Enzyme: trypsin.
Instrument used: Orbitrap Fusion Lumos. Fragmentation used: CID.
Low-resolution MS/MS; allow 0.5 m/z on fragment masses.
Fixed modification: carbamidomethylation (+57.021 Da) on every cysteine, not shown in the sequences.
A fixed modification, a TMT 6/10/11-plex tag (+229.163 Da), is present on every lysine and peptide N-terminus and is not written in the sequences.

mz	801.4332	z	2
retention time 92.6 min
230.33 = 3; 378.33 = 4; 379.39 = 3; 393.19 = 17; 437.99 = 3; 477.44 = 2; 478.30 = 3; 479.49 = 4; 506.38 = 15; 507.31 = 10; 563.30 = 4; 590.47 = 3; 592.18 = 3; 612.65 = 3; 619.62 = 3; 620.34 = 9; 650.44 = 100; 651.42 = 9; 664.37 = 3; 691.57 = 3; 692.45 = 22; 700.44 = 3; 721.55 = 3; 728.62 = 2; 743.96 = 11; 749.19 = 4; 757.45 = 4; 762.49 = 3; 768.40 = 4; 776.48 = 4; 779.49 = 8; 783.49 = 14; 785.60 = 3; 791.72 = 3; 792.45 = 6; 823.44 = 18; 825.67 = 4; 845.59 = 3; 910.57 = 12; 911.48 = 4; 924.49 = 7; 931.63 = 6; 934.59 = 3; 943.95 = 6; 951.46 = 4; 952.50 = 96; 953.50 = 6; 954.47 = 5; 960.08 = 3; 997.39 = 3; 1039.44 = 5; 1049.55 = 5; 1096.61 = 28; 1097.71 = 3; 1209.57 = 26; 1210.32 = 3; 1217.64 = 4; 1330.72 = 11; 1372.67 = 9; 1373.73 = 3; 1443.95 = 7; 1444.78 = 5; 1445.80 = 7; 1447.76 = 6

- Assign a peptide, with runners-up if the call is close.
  {"YLGEMEPPALPR": "confident"}

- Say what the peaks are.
  650.44 -> y6 | 952.50 -> b6 | 1096.61 -> y10 | 1209.57 -> y11 | 692.45 -> b4 | 823.44 -> b5 | 393.19 -> b1 | 506.38 -> b2 | 910.57 -> y8 | 1330.72 -> b10 | 651.42 -> y6 iso1 | 779.49 -> y7 | 924.49 -> a6 | 953.50 -> b6 iso1 | 792.45 -> prec-H2O++ | 1049.55 -> b7 | 911.48 -> y8 iso1 | 1217.64 -> b9 | 563.30 -> b3 | 664.37 -> a4 | 934.59 -> b6-H2O | 1097.71 -> y10 iso1 | 762.49 -> y7-NH3 | 478.30 -> a2

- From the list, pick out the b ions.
  b1, b2, b3, b4, b5, b6, b7, b9 and b10.